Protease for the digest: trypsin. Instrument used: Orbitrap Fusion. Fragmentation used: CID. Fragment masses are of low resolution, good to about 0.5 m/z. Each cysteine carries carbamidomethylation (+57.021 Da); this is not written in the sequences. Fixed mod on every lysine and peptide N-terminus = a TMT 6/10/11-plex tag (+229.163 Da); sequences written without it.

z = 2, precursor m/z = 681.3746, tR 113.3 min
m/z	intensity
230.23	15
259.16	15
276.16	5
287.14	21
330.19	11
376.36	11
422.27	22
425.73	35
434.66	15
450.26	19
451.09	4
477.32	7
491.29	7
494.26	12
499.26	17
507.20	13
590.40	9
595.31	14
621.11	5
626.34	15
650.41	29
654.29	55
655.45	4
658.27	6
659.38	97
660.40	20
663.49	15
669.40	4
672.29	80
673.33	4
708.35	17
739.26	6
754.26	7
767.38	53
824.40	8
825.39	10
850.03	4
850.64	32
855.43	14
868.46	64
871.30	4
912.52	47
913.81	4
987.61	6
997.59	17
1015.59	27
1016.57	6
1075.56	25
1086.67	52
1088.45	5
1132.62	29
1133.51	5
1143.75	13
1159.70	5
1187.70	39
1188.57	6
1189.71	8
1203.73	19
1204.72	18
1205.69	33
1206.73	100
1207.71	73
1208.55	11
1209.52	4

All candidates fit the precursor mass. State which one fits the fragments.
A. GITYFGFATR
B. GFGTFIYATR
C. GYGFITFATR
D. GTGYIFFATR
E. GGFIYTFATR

C
b and y ions matched: 8 for A, 10 for B, 16 for C, 9 for D and 12 for E.

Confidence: confident
Peak assignments:
| m/z | ion |
|---|---|
| 276.16 | y2 +TR |
| 494.26 | y4 +FA |
| 595.31 | y5 +T |
| 708.35 | y6 +I |
| 855.43 | y7 +F |
| 912.52 | y8 +G |
| 1075.56 | y9 +Y |
| 287.14 | b1 +G |
| 450.26 | b2 +Y |
| 507.20 | b3 +G |
| 654.29 | b4 +F |
| 767.38 | b5 +I |
| 868.46 | b6 +T |
| 1015.59 | b7 +F |
| 1086.67 | b8 +A |
| 1187.70 | b9 +T |
| 330.19 | y3-NH3 |
| 477.32 | y4-NH3 |
| 997.59 | b7-H2O |
| 422.27 | a2 |
| 626.34 | a4 |
| 987.61 | a7 |
| 1159.70 | a9 |
| 259.16 | a1 or y2-NH3 |
| 672.29 | precursor-H2O++ |
| 451.09 | b2 isotope |
| 655.45 | b4 isotope |
| 1016.57 | b7 isotope |
| 1188.57 | b9 isotope |